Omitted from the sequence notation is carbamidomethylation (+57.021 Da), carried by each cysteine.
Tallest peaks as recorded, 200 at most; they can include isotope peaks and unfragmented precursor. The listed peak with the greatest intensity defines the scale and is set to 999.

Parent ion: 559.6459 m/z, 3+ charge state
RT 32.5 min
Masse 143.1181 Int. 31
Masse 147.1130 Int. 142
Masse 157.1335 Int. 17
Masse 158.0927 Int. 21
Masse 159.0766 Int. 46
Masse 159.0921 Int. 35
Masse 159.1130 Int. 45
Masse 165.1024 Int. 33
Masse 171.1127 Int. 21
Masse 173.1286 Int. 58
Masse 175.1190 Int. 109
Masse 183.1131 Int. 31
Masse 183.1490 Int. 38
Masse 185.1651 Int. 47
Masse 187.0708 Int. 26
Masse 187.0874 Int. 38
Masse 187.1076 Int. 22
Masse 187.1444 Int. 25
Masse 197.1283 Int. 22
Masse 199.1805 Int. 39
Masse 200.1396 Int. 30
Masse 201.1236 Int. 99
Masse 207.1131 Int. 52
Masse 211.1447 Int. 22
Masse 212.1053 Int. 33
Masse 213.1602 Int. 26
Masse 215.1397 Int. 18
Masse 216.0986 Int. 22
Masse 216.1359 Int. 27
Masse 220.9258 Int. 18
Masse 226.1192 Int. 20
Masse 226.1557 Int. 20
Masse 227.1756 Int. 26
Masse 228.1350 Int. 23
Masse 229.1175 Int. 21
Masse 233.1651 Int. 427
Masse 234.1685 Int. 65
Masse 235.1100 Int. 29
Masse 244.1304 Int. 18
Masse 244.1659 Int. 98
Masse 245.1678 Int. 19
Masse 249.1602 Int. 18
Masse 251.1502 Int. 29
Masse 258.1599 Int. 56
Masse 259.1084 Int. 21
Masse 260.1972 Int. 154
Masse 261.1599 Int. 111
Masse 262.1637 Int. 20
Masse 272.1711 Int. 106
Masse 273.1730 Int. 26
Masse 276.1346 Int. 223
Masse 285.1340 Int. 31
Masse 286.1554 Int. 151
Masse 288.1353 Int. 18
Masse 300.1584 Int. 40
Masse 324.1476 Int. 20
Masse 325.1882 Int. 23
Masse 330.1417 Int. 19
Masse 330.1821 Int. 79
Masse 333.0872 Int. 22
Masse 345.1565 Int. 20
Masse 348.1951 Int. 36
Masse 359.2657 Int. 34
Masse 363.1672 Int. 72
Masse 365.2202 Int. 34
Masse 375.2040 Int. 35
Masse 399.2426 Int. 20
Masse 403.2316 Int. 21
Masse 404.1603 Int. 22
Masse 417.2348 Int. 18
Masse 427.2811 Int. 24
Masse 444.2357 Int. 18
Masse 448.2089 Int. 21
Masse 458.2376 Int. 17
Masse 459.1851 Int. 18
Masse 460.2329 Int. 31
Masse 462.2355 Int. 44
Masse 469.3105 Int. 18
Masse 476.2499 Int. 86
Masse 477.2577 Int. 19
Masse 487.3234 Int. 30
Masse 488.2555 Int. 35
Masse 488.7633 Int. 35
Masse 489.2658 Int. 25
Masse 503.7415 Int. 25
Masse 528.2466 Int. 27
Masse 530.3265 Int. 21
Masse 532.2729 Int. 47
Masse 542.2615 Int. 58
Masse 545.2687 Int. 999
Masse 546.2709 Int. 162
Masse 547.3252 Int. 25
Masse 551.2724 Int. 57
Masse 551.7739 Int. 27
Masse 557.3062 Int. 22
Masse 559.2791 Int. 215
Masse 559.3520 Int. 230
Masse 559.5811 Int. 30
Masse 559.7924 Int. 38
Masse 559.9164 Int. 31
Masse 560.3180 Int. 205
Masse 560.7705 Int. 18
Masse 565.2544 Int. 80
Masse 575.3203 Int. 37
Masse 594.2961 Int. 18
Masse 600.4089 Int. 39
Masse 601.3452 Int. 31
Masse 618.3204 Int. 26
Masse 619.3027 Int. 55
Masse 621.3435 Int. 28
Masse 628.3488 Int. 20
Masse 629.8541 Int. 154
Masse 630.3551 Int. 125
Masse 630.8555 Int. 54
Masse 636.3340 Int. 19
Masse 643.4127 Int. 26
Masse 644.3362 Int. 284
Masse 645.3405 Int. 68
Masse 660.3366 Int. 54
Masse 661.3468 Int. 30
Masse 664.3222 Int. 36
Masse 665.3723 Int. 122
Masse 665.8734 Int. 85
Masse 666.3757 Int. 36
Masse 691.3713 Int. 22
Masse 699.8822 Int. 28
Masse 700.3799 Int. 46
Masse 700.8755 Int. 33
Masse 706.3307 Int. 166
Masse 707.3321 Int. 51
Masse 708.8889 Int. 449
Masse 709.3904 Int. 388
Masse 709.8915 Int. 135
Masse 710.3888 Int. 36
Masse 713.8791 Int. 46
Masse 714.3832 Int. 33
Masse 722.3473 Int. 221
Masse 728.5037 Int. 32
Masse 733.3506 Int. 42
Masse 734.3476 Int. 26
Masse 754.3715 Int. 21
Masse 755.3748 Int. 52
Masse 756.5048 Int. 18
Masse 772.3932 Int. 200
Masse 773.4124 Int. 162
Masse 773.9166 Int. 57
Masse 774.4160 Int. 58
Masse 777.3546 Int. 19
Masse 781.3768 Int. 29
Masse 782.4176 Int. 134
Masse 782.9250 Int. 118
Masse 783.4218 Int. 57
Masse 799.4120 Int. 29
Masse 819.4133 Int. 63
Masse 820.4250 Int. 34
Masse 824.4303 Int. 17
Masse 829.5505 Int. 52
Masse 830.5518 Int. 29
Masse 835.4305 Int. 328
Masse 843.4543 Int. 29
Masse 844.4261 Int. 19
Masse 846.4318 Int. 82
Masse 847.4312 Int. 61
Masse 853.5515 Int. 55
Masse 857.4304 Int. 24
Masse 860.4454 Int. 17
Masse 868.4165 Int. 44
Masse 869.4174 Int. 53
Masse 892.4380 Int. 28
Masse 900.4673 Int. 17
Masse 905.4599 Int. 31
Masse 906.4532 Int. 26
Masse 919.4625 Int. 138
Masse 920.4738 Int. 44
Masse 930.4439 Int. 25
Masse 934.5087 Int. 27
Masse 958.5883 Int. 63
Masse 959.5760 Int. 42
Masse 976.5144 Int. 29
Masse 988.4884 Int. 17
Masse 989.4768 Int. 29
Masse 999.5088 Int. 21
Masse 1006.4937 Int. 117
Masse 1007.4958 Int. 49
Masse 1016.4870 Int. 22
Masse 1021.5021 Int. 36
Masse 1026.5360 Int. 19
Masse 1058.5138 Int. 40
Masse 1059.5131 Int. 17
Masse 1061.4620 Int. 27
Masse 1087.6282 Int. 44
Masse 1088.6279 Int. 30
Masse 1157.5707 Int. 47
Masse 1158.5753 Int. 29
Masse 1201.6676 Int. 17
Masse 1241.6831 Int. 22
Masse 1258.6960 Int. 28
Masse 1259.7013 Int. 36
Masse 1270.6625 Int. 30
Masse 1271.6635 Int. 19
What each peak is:
147.1130,y1
216.0986,int. SAG
233.1651,a2
234.1685,a2 M+1
244.1659,y4(2+)
260.1972,y2
261.1599,b2
262.1637,b2 M+1
330.1417,int. SAGN
330.1821,b3-18
348.1951,b3
359.2657,y3
363.1672,int. FSAG
458.2376,b5-18
469.3105,y4-18
476.2499,b5
477.2577,b5 M+1
487.3234,y4
600.4089,y5
601.3452,y10(2+)
621.3435,y11-17(2+)
629.8541,y11(2+)
630.3551,y11(2+) M+1
630.8555,y11(2+) M+2
665.3723,y12(2+)
665.8734,y12(2+) M+1
666.3757,y12(2+) M+2
699.8822,y13-18(2+)
700.3799,y13-17(2+)
700.8755,y13-17(2+) M+1
708.8889,y13(2+)
709.3904,y13(2+) M+1
709.8915,y13(2+) M+2
710.3888,y13(2+) M+3
728.5037,y6
773.4124,y14-18(2+)
773.9166,y14-18(2+) M+1
774.4160,y14-18(2+) M+2
782.4176,y14(2+)
782.9250,y14(2+) M+1
783.4218,y14(2+) M+2
829.5505,y7
830.5518,y7 M+1
958.5883,y8
1087.6282,y9
1088.6279,y9 M+1
1241.6831,y11-17
1258.6960,y11
1259.7013,y11 M+1
Leading candidate: LFSAGNEETKLQVLK (99%)
PTMs: none
Intensity explained: 34%
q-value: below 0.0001
Protein match: Armadillo repeat-containing X-linked protein 3 (ARMCX3, Q9UH62)
Neutral mass: 1675.916 Da

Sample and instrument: Biological source: Homo sapiens. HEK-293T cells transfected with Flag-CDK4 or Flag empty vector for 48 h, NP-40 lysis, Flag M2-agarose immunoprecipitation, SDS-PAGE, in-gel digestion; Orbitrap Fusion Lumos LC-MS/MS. The sample: strain: HEK-293T; material: cells; genotype: Flag-CDK4 overexpression; treatment: anti-Flag immunoprecipitation; time: 48 h after transfection; extract: Flag M2-agarose pull-down, SDS-PAGE. Digest: trypsin. Instrument: Orbitrap Fusion Lumos (fragmentation by HCD).